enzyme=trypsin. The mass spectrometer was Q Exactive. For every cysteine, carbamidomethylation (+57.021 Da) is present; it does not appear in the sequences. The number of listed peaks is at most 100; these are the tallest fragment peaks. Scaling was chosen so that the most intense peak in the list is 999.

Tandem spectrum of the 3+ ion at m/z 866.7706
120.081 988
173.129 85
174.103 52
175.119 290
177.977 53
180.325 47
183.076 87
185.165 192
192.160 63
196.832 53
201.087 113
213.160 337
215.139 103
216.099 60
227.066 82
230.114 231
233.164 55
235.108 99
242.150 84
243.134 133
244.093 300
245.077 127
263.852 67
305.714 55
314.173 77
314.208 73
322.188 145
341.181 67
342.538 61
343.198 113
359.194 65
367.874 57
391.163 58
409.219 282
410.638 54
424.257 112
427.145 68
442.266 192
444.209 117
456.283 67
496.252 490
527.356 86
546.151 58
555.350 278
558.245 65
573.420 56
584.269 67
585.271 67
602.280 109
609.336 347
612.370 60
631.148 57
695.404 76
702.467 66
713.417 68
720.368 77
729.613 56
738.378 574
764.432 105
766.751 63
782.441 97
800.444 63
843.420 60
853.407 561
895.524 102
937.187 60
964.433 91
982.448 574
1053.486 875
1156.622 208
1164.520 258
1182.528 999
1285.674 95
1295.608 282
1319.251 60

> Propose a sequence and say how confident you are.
{"VLTQIGTSIQDFIEAEDELSSFR": "confident"}

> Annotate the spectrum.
{"imm. F": 120.08, "y1": 175.12, "int EA-H2O": 183.08, "a2": 185.17, "int EA": 201.09, "b2": 213.16, "int LT": 215.14, "int QD-CO": 216.10, "int ED-H2O": 227.07, "int TQ": 230.11, "int SF": 235.11, "int QI": 242.15, "int IE": 243.13, "int QD": 244.09, "int ED": 245.08, "int IEA": 314.17, "b3": 314.21, "y2": 322.19, "int LTQ": 343.20, "int IGTS": 359.19, "int QDF": 391.16, "y3": 409.22, "b4-H2O": 424.26, "b4": 442.27, "int SIQD": 444.21, "int LTQI": 456.28, "y4": 496.25, "a5": 527.36, "b5": 555.35, "y5": 609.34, "b6": 612.37, "b7-H2O": 695.40, "b7": 713.42, "y6-H2O": 720.37, "y6": 738.38, "b8-H2O": 782.44, "b8": 800.44, "y7": 853.41, "b9-H2O": 895.52, "y8-H2O": 964.43, "y8": 982.45, "y9": 1053.49, "b11": 1156.62, "y10-H2O": 1164.52, "y10": 1182.53, "b12-H2O": 1285.67, "y11": 1295.61}

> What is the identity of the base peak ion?
Peak m/z 1182.528 -> y10: the last 10 residues (EAEDELSSFR), charge 1+.

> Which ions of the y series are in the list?
y1, y2, y3, y4, y5, y6, y7, y8, y9, y10 and y11.

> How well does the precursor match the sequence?
Theoretical m/z 866.7693; mass error +1.5 ppm.